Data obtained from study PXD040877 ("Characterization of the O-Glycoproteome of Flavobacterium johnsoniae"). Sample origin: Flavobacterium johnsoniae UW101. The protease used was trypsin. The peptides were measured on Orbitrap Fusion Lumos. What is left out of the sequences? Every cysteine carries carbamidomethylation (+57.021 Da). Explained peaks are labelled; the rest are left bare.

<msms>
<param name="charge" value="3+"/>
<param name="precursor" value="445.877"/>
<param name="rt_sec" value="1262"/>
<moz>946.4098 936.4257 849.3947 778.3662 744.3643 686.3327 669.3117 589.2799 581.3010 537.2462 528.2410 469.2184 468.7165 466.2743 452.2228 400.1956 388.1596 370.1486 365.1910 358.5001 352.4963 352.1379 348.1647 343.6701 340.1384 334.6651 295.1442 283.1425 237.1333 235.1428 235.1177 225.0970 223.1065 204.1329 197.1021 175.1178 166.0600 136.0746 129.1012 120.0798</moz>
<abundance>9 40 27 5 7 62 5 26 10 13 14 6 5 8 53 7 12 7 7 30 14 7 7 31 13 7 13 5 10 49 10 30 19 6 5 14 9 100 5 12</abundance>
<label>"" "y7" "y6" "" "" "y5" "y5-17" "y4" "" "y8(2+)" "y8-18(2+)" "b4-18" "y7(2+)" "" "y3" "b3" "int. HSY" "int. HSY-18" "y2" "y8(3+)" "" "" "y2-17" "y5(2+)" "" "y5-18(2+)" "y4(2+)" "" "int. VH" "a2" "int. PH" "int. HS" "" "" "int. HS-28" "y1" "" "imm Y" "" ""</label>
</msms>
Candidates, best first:
1) YVHSYPHSW(kyn)R | 90%
Intensity explained: 82%; Bonds covered: 8 of 9; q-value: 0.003; Protein match: Isoleucine--tRNA ligase (ileS, A5FM29); Protein positions: 449-458; Organism: Flavobacterium johnsoniae; Precursor neutral mass: 1334.609 Da